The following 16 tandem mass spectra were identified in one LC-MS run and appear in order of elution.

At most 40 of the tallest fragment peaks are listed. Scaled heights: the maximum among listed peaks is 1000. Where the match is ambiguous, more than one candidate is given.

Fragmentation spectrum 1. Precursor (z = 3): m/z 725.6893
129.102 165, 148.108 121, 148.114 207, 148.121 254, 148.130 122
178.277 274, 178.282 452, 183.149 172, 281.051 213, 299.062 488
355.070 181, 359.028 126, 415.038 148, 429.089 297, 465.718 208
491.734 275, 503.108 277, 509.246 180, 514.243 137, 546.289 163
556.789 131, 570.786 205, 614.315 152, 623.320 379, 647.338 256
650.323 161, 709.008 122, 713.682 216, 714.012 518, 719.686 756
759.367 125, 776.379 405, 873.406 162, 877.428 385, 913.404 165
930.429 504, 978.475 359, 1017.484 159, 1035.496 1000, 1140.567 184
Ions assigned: y5 (546.289), y6 +T (647.338), y7 +E (776.379), y8 +T (877.428), y9 +T (978.475), y10 +G (1035.496), y12 2+ +PI (623.320), b7 (759.367), b8 +N (873.406), b9 +G (930.429), b9 2+ (465.718), b10 2+ +P (514.243), b11 +I (1140.567), b11 2+ (570.786), y1-H2O (129.102), y10-H2O (1017.484), y10-H2O 2+ (509.246), y12-H2O 2+ (614.315), b9-NH3 (913.404), prec-H2O 3+ (719.686)
Call: KVSENNSNGPIGTTETEQAAK
Posterior probability: 99%
Bonds covered: 10 of 20

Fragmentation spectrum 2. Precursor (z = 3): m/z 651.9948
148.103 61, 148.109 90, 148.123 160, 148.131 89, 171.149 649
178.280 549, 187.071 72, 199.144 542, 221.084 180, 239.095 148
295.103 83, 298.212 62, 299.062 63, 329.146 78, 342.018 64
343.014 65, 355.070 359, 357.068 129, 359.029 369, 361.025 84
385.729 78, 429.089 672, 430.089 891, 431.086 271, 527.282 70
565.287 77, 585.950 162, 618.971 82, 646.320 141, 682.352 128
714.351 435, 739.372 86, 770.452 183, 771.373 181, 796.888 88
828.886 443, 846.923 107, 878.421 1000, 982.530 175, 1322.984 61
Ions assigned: y6 (770.452), y6 2+ (385.729), y8 +PD (982.530), y9 2+ +M(ox) (565.287), y12 2+ +PSN (714.351), y13 2+ +N (771.373), y14 2+ +D (828.886), y15 2+ +V (878.421), y15 3+ (585.950), y16 3+ +V (618.971), b2 +VV (199.144), b3 +V (298.212), b5 +DN (527.282), y12-CH4SO 2+ (682.352), y13-CH4SO 2+ (739.372), y14-CH4SO 2+ (796.888), a2 (171.149), prec-NH3 3+ (646.320), internal-VDN (329.146)
Call: VVVDNPSNM(ox)PDPQKIER
Posterior probability: 90%
Bonds covered: 8 of 16

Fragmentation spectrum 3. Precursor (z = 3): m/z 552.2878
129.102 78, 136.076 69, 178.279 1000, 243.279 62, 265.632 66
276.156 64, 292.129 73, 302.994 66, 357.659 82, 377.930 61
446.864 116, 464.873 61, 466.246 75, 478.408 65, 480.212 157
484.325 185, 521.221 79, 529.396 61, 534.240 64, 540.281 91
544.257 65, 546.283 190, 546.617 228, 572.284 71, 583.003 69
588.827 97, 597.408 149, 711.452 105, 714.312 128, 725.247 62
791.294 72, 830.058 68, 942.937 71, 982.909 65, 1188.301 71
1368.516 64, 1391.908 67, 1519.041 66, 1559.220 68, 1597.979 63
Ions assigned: y4 (480.212), y6 +YA (714.312), y6 2+ (357.659), b4 (484.325), b5 +I (597.408), b7 +GG (711.452), y1-H2O (129.102), prec-H2O 3+ (546.283), prec-NH3 3+ (546.617), internal-YAG (292.129), imm. Y (136.076)
Call: RTILIGGTEYAGEM(ox)K
Posterior probability: 90%
Bonds covered: 5 of 14

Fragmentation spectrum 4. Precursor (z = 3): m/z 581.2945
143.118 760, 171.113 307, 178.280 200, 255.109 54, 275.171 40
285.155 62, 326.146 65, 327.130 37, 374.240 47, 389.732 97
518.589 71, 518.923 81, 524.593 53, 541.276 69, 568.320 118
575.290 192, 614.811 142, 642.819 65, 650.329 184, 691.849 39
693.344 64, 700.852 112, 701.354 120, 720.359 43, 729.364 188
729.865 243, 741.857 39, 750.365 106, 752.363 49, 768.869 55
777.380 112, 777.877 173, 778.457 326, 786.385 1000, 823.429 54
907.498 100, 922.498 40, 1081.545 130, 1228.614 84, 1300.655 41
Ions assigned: y2 +QK (275.171), y3 +V (374.240), y5 +GH (568.320), y7 +PI (778.457), y7 2+ (389.732), y8 +E (907.498), y9 +C[+71.0371] (1081.545), y9 2+ (541.276), y10 +F (1228.614), y10 2+ (614.811), y11 2+ +A (650.329), y12 2+ +T (700.852), y13 2+ +G (729.364), y14 2+ +N (786.385), y14 3+ (524.593), b2 +AV (171.113), b3 +N (285.155), y12-H2O 2+ (691.849), y13-H2O 2+ (720.359), y14-H2O 2+ (777.380), y14-NH3 2+ (777.877), a2 (143.118), prec-H2O 3+ (575.290), y12 2+ isotope (701.354), y13 2+ isotope (729.865)
Call: AVNGTAFC[+71.0371]EPIGHVQK
Posterior probability: 90%

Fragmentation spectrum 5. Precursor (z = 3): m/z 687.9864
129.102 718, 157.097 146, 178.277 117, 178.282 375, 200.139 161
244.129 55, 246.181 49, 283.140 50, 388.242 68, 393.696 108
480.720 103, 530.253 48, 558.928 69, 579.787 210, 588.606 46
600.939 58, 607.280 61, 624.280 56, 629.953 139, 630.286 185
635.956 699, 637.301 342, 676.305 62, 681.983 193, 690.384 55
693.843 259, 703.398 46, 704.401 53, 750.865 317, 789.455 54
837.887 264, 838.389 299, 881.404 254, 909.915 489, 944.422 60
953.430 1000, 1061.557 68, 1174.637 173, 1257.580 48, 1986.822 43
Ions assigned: y3 +GRR (388.242), y7 2+ (393.696), y8 2+ +C[+71.0371] (480.720), y9 2+ +V (530.253), y10 2+ +V (579.787), y11 2+ +D (637.301), y12 2+ +I (693.843), y13 2+ +N (750.865), y14 2+ +C[+71.0371] (837.887), y15 2+ +S (881.404), y16 2+ +G (909.915), y17 2+ +S (953.430), y17 3+ (635.956), b2 +GV (157.097), b3 +S (244.129), b18 2+ (944.422), b4-H2O (283.140), a2 (129.102), prec-H2O 3+ (681.983), y14 2+ isotope (838.389)
Call: GVSGSC[+71.0371]NIDVVC[+71.0371]PEGDGRR
Posterior probability: 90%

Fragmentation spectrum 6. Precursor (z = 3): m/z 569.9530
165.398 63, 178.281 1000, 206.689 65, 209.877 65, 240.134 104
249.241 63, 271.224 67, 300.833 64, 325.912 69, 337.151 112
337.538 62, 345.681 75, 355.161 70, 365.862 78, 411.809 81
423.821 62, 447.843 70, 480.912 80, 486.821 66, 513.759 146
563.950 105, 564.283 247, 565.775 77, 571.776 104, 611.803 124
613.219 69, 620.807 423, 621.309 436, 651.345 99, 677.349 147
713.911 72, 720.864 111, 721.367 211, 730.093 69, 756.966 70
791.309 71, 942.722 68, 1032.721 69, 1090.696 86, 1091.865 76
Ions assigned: y6 (651.345), y9 2+ +HHT (513.759), y11 2+ +VD (620.807), y12 2+ +I (677.349), y13 2+ +S (720.864), y13 3+ (480.912), b4 (355.161), y11-H2O 2+ (611.803), b4-H2O (337.151), a3 (240.134), prec-H2O 3+ (563.950), y11 2+ isotope (621.309)
Call: (pyro)-QGVSIVDHHTAASQFK
Posterior probability: 90%
Bonds covered: 5 of 15

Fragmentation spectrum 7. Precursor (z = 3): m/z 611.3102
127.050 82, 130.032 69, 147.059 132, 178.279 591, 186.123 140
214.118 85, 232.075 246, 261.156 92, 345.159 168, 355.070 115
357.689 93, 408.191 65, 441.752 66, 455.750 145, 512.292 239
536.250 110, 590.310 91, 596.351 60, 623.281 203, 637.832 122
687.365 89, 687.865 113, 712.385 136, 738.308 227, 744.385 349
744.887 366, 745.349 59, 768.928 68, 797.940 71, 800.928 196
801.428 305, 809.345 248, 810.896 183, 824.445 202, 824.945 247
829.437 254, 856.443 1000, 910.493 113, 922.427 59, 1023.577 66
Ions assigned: y3 +GGK (261.156), y4 +M[+15.9949] (408.191), y6 +GA (536.250), y7 +S (623.281), y8 +D (738.308), y9 +A (809.345), y10 +I (922.427), y13 2+ +RPV (637.832), y14 2+ +V (687.365), y15 2+ +N (744.385), y16 2+ +I (800.928), y17 2+ +G (829.437), b2 +C[+71.0371]G (232.075), b3 +I (345.159), b6 2+ +NVR (357.689), b8 +PV (910.493), b8 2+ (455.750), b9 +I (1023.577), b9 2+ (512.292), y2-H2O (186.123), y9-CH4SO (745.349), y15-CH4SO 2+ (712.385), y16-CH4SO 2+ (768.928), a1 (147.059), internal-NV (214.118), y14 2+ isotope (687.865), y15 2+ isotope (744.887), y16 2+ isotope (801.428)
Call: C[+71.0371]GINVRPVIADSGAM[+15.9949]GGK
Posterior probability: 90%

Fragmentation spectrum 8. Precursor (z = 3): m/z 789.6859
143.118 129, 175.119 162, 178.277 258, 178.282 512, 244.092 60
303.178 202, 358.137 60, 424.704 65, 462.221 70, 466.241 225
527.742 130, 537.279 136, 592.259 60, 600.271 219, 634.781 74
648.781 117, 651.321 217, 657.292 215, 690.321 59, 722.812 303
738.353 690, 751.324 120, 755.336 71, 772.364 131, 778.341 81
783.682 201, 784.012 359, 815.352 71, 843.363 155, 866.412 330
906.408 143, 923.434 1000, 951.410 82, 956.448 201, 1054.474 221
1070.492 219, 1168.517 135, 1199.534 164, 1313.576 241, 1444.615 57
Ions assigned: y1 +R (175.119), y2 +Q (303.178), y3 +Y (466.241), y4 +A (537.279), y5 +N (651.321), y6 +S (738.353), y7 +Q (866.412), y8 +G (923.434), y8 2+ (462.221), y9 +M (1054.474), y9 2+ (527.742), y10 +N (1168.517), b7 (843.363), b8 +L (956.448), b9 +N (1070.492), b10 +E (1199.534), b10 2+ (600.271), b11 +N (1313.576), b11 2+ (657.292), b12 +M (1444.615), b12 2+ (722.812), b13 2+ +G (751.324), b14 2+ +Q (815.352), b17 2+ +SNA (951.410), y7-H2O 2+ (424.704), y8-NH3 (906.408), b11-NH3 2+ (648.781), a2 (143.118), prec-H2O 3+ (783.682), prec-NH3 3+ (784.012), internal-NE (244.092), internal-NEN (358.137)
Call: GIQYHDELNENMGQSNAYQR
Posterior probability: 99%
Bonds covered: 13 of 19

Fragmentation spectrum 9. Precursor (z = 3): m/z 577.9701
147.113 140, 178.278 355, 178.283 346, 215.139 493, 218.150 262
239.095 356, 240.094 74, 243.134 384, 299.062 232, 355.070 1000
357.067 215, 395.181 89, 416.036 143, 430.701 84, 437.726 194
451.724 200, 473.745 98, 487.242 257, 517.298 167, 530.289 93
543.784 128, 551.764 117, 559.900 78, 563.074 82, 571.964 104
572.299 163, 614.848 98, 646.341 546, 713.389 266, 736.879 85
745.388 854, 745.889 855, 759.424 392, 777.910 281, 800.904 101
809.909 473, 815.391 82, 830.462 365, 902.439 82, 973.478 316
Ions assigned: y1 +K (147.113), y2 +A (218.150), y5 +EAV (517.298), y6 +E (646.341), y7 +I (759.424), y8 +A (830.462), y11 2+ +REL (614.848), y13 2+ +NM(ox) (745.388), y14 2+ +E (809.909), b2 +LE (243.134), b6 2+ (395.181), b7 +L (902.439), b7 2+ (451.724), b8 +A (973.478), b8 2+ (487.242), b9 2+ +I (543.784), y13-CH4SO 2+ (713.389), y13-NH3 2+ (736.879), y14-CH4SO 2+ (777.910), y14-H2O 2+ (800.904), a2 (215.139), prec-H2O 3+ (571.964), prec-NH3 3+ (572.299), y13 2+ isotope (745.889)
Call: LENM(ox)RELAIEEAVAK
Posterior probability: 99%
Bonds covered: 10 of 14

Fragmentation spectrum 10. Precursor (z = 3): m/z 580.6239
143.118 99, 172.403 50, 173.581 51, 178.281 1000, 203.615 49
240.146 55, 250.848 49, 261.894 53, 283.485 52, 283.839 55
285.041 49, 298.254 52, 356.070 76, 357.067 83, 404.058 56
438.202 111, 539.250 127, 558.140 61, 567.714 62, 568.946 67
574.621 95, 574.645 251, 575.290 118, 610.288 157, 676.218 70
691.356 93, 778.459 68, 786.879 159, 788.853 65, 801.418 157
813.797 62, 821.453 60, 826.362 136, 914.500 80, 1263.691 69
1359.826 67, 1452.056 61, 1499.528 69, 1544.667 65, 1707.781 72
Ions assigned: y4 (438.202), y5 +T (539.250), y6 +A (610.288), y8 +SE (826.362), b7 (801.418), b8 +L (914.500), prec-H2O 3+ (574.621)
Call: KPMTLTELSEATGM(ox)SK
Posterior probability: 90%
Bonds covered: 5 of 15

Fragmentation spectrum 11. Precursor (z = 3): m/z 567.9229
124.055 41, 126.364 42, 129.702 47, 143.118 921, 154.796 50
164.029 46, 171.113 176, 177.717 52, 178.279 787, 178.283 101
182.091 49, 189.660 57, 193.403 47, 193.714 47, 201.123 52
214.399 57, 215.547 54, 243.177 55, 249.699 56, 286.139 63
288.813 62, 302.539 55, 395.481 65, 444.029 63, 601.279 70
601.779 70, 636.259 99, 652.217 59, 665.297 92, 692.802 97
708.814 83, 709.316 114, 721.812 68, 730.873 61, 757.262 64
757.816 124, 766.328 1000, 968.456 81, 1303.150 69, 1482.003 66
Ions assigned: y8 (968.456), y11 2+ +ETM (665.297), y12 2+ +S (708.814), y13 2+ +D (766.328), b2 +GL (171.113), b3 +D (286.139), y13-NH3 2+ (757.816), a2 (143.118), y12 2+ isotope (709.316)
Call: GLDSETMFTHHANLE
Posterior probability: 90%
Bonds covered: 4 of 14

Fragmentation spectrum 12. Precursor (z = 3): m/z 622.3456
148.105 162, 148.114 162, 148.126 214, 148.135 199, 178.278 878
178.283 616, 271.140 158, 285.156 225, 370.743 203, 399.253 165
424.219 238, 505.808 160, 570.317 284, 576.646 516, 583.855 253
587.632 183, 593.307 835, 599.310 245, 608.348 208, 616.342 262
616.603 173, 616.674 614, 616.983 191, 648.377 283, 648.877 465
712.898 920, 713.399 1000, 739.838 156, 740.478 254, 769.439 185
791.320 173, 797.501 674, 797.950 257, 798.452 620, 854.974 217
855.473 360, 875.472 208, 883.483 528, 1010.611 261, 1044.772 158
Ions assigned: y6 (740.478), y6 2+ (370.743), y7 +G (797.501), y7 2+ (399.253), y9 +NV (1010.611), y9 2+ (505.808), y11 2+ +GV (583.855), y12 2+ +E (648.377), y13 2+ +E (712.898), y14 2+ +L (769.439), y15 2+ +G (797.950), y16 2+ +N (854.974), y16 3+ (570.317), y17 2+ +G (883.483), b3 +VGN (271.140), b5-NH3 (424.219), prec-H2O 3+ (616.342), prec-NH3 3+ (616.674), internal-NGL (285.156), y13 2+ isotope (713.399), y16 2+ isotope (855.473)
Call: VGNGLEEGVNVGPIINKR
Posterior probability: 99%
Bonds covered: 10 of 17

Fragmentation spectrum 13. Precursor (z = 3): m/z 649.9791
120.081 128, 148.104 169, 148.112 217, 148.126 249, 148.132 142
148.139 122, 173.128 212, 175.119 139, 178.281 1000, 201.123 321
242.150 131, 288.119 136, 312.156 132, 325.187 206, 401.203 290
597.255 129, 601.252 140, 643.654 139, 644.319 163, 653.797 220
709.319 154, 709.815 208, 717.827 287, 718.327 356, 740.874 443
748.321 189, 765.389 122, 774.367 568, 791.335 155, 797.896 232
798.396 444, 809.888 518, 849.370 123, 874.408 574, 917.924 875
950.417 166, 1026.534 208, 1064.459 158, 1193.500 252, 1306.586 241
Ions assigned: y1 +R (175.119), y4 +C[+71.0371]HD (601.252), y5 +F (748.321), y6 +T (849.370), y7 +T (950.417), y8 +N (1064.459), y9 +E (1193.500), y9 2+ (597.255), y10 +L (1306.586), y10 2+ (653.797), y11 2+ +Q (717.827), y12 2+ +L (774.367), y13 2+ +A (809.888), y14 2+ +E (874.408), y15 2+ +S (917.924), b2 +LS (201.123), b4 +EA (401.203), y11-NH3 2+ (709.319), b3-H2O (312.156), a2 (173.128), internal-LQ (242.150), internal-SEA (288.119), imm. F (120.081), y11-NH3 2+ isotope (709.815), y11 2+ isotope (718.327)
Call: LSEALQLENTTFC[+71.0371]HDR
Posterior probability: 90%

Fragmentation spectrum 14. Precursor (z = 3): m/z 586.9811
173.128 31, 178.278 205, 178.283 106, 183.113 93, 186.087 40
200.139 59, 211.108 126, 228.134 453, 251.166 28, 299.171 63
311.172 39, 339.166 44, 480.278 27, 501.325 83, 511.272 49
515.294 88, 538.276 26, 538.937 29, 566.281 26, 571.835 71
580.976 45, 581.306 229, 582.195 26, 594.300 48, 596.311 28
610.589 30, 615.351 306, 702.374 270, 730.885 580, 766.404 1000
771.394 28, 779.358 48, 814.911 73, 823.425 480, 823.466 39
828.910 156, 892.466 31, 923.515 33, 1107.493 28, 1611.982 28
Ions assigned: y4 (501.325), y4 2+ (251.166), y9 2+ (515.294), y10 2+ +L (571.835), y11 2+ +S (615.351), y12 2+ +C[+71.0371] (702.374), y13 2+ +G (730.885), y14 2+ +A (766.404), y14 3+ (511.272), y15 2+ +N (823.425), b2 +LN (228.134), b3 +A (299.171), y15-NH3 2+ (814.911), b2-NH3 (211.108), b4-NH3 (339.166), a2 (200.139), prec-H2O 3+ (580.976), prec-NH3 3+ (581.306), internal-NA (186.087)
Call: LNAGC[+71.0371]SLATLQDGLRR
Posterior probability: 90%

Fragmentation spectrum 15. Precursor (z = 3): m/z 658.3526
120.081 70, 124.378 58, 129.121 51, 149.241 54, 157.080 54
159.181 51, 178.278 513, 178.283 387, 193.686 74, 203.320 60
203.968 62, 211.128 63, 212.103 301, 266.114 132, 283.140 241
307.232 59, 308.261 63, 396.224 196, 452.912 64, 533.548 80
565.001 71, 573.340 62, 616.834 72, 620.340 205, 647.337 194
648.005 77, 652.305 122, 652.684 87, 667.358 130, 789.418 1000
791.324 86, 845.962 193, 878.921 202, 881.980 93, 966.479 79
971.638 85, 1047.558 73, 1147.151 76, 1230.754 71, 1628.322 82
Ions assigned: y11 2+ (616.834), y12 2+ +T (667.358), y14 2+ +PF (789.418), y15 2+ +L (845.962), y17 3+ +PA (620.340), b2 +NP (212.103), b3 +A (283.140), b4 +L (396.224), b3-NH3 (266.114), prec-NH3 3+ (652.684), imm. F (120.081)
Call: NPALPFTTSTLQQEAARK
Posterior probability: 90%
Bonds covered: 6 of 17

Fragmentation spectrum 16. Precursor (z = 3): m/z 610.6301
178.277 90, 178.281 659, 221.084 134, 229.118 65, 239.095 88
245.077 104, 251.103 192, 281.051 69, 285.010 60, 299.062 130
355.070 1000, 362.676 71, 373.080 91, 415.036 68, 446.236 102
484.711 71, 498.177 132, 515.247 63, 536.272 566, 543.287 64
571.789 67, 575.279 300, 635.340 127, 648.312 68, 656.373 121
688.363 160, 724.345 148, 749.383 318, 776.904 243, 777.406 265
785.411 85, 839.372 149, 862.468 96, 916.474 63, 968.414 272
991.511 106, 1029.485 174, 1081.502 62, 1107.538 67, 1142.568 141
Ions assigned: y4 (536.272), y5 +V (635.340), y6 +N (749.383), y7 +L (862.468), y8 +E (991.511), b4 (498.177), b6 +IL (724.345), b6 2+ (362.676), b7 +D (839.372), b8 +E (968.414), b8 2+ (484.711), b9 +L (1081.502)
Call: HAC[+71.0371]DILDELNVPYEK
Posterior probability: 90%

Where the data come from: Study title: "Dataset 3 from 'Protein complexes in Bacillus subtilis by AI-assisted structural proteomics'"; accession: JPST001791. Species sampled: Bacillus subtilis subsp. subtilis str. 168. The sample: strain: 168; material: cells, soluble proteome; treatment: in-cell crosslinking with DSSO; extract: crosslinked peptides enriched by cation exchange and size exclusion chromatography. The proteins underwent trypsin digestion. Instrument used: Orbitrap Fusion Lumos.